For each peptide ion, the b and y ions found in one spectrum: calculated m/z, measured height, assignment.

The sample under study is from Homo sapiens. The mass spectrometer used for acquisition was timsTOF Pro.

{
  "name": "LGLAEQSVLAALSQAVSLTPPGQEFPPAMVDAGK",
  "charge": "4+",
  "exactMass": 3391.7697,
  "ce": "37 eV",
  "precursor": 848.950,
  "peaks": [[443.229, 742, "y9^2+"], [489.267, 1000, "y5"], [699.367, 129, "b7"], [722.350, 980, "y14^2+"], [770.877, 574, "y15^2+"], [788.397, 368, "y8"], [798.436, 581, "b8"], [885.450, 858, "y9"], [982.557, 768, "b10"], [1032.518, 497, "y10"], [1053.594, 478, "b11"], [1161.561, 174, "y11"], [1166.678, 168, "b12"]]
}

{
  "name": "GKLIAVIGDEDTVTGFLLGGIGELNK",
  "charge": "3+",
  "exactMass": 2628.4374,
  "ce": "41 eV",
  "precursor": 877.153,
  "peaks": [[374.240, 319, "y3"], [503.282, 488, "y4"], [560.304, 765, "y5"], [582.397, 657, "b6"], [673.388, 120, "y6"], [695.481, 385, "b7"], [730.409, 1000, "y7"], [752.503, 452, "b8"], [787.431, 910, "y8"], [808.930, 301, "b16^2+"], [865.472, 422, "b17^2+"], [867.530, 404, "b9"], [900.515, 319, "y9"], [1013.599, 217, "y10"], [1160.667, 410, "y11"], [1212.647, 506, "b12"], [1217.689, 205, "y12"], [1318.737, 307, "y13"], [1469.785, 54, "b15"]]
}

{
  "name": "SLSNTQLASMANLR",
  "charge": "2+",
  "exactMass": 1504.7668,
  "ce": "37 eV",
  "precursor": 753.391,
  "peaks": [[288.155, 1000, "b3"], [402.246, 760, "y3"], [473.283, 644, "y4"], [604.324, 212, "y5"], [631.305, 644, "b6"], [691.356, 365, "y6"], [744.389, 711, "b7"], [762.393, 452, "y7"], [875.477, 529, "y8"], [1003.535, 375, "y9"], [1033.498, 635, "b10"], [1104.583, 539, "y10"], [1218.626, 510, "y11"], [1305.658, 433, "y12"]]
}

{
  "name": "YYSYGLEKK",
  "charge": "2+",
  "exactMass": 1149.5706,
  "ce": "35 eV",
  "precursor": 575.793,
  "peaks": [[404.250, 384, "y3"], [414.166, 939, "b3"], [517.334, 606, "y4"], [574.356, 222, "y5"], [737.419, 1000, "y6"], [824.451, 344, "y7"], [987.515, 798, "y8"]]
}

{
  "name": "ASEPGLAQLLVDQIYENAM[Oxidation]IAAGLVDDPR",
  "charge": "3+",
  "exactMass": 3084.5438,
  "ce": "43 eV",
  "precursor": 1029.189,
  "peaks": [[272.172, 505, "y2"], [387.199, 136, "y3"], [502.226, 485, "y4"], [555.277, 399, "b6"], [601.294, 1000, "y5"], [622.819, 328, "y12^2+"], [626.314, 919, "b7"], [714.378, 379, "y6"], [754.373, 389, "b8"], [771.400, 424, "y7"], [825.893, 394, "y15^2+"], [842.437, 778, "y8"], [867.457, 131, "b9"], [913.474, 126, "y9"], [946.465, 131, "y17^2+"], [980.541, 596, "b10"], [1003.978, 323, "y18^2+"], [1026.558, 121, "y10"], [1053.512, 424, "y19^2+"], [1079.609, 273, "b11"], [1166.596, 374, "y21^2+"], [1173.593, 424, "y11"], [1194.636, 328, "b12"], [1230.626, 434, "y22^2+"], [1322.695, 217, "b13"], [1358.673, 242, "y13"], [1435.779, 318, "b14"]]
}

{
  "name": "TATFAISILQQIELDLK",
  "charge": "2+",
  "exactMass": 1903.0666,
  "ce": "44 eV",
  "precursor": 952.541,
  "peaks": [[488.308, 851, "y4"], [605.329, 447, "b6"], [692.361, 447, "b7"], [730.435, 1000, "y6"], [858.493, 564, "y7"], [918.529, 745, "b9"], [1046.588, 447, "b10"], [1099.636, 745, "y9"], [1299.752, 681, "y11"]]
}